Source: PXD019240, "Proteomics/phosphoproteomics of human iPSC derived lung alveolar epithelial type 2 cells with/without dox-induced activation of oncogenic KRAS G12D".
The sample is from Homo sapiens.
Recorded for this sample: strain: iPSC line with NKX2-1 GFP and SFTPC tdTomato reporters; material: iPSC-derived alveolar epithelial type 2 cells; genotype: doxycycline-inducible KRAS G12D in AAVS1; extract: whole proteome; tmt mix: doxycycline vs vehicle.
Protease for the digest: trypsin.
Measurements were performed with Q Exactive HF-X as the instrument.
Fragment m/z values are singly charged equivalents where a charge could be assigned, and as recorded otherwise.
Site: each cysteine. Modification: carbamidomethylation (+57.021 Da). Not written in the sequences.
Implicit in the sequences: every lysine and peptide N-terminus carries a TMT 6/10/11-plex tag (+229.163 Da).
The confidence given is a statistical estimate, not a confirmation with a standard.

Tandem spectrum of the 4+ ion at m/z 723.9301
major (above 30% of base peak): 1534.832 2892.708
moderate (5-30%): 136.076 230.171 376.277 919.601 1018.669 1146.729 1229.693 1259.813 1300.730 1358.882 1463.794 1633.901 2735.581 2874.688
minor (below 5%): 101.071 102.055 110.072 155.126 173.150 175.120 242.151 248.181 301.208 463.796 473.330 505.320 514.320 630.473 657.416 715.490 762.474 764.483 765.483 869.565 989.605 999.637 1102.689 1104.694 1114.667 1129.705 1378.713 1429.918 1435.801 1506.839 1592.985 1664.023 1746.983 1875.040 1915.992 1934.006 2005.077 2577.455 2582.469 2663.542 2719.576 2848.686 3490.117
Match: AKGPGGTSDAYAVIQVGKEK
Probability: 99%
Modified residues: only the fixed ones
Cleavages seen: 16 of 19
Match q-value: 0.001
Organism: Homo sapiens
Neutral mass: 2891.691 Da
Peak identities:
- y1, 376.28
- y2, 505.32
- y4, 919.60
- y5, 1018.67
- y6, 1146.73
- y7, 1259.81
- y8, 1358.88
- y9, 1429.92
- y10, 1592.99
- y11, 1664.02
- b1, 301.21
- b3, 715.49
- b5, 869.57
- b6 2+, 463.80
- b7 2+, 514.32
- b8, 1114.67
- b9, 1229.69
- b10, 1300.73
- b11, 1463.79
- b12, 1534.83
- b13, 1633.90
- b14, 1746.98
- b15, 1875.04
- y6-NH3, 1129.71
- a2, 630.47
- a11, 1435.80
- a12, 1506.84
- p, 2892.71
- int IQ, 242.15
- Q immonium, 101.07
- E immonium, 102.06
- Y immonium, 136.08
- whole tag, 230.17